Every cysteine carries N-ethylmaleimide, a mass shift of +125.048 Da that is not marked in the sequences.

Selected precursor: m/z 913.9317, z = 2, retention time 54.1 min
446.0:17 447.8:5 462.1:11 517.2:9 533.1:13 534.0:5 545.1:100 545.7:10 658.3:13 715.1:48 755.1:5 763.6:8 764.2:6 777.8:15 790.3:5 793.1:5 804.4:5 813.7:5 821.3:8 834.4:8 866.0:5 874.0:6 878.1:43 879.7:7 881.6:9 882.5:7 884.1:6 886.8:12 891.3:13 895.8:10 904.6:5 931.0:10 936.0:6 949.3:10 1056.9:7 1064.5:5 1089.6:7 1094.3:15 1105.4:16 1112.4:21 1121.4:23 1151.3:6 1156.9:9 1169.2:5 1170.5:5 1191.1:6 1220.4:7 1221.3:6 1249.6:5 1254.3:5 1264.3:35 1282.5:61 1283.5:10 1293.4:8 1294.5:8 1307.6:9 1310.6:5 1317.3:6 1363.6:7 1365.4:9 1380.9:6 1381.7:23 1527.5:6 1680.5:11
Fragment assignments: {"545.1": "y5", "1282.5": "b13", "715.1": "y7", "878.1": "y8", "1264.3": "b13-18", "1112.4": "b11", "1105.4": "y11", "1094.3": "b11-18", "658.3": "y6", "1283.5": "b13 M+1", "949.3": "b10", "1307.6": "y13", "1220.4": "y12", "1151.3": "b12-18", "1221.3": "y12 M+1", "1169.2": "b12"}
Candidate: SAITM[Oxidation]SDGGIYGLPSGER
Probability: 0.99
Mods: oxidation on M5; Theoretical neutral mass: 1825.8516 Da; Precursor mass error: -1.5 ppm; Intensity explained: 51%; Backbone bonds with an ion: 7 of 17; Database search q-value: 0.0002; Measured neutral mass: 1825.849 Da; Stretches of unproven order: S1-M5, G8-I10, P14-R18

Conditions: Proteolytic enzyme: trypsin. How were the spectra acquired? On Orbitrap Fusion Lumos, using CID. Low-resolution MS/MS; allow 0.5 m/z on fragment masses.